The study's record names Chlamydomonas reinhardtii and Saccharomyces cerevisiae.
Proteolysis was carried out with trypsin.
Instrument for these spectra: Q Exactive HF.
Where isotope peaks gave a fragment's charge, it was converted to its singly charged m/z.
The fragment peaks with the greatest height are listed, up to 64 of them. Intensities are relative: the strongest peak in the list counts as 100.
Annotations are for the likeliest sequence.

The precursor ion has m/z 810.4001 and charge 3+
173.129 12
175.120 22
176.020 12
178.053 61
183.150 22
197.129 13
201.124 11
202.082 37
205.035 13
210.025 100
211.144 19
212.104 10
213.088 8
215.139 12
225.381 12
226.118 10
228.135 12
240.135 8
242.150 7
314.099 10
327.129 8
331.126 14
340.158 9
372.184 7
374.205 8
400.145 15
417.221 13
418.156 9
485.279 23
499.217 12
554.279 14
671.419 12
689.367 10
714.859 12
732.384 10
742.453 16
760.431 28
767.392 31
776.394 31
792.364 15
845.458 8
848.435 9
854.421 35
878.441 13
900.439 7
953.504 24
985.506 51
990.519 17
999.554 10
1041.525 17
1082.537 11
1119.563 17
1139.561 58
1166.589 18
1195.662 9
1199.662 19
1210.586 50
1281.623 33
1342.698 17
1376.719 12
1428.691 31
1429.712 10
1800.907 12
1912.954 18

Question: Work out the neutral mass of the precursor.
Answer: Evaluating 3 × (m/z − 1.00728) gives 2428.178 Da.

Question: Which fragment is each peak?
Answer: 175.12 (y1 +R), 417.22 (y4 +GAN), 554.28 (y5 +H), 767.39 (y8 +GGV), 854.42 (y9 +S), 953.50 (y10 +V), 1082.54 (y11 +E), 1139.56 (y12 +G), 1210.59 (y13 +A), 1281.62 (y14 +A), 1428.69 (y15 +F), 714.86 (y15++), 900.44 (y19++), 1912.95 (y20 +L), 202.08 (b2 +NS), 331.13 (b3 +E), 418.16 (b4 +S), 1041.53 (y22-NH3++), 314.10 (b3-NH3), 400.15 (b4-H2O), 499.22 (b5-H2O)

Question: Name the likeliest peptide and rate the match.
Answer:
1. NSESVLSNGIFAAGEVSGGVHGANR [almost certain]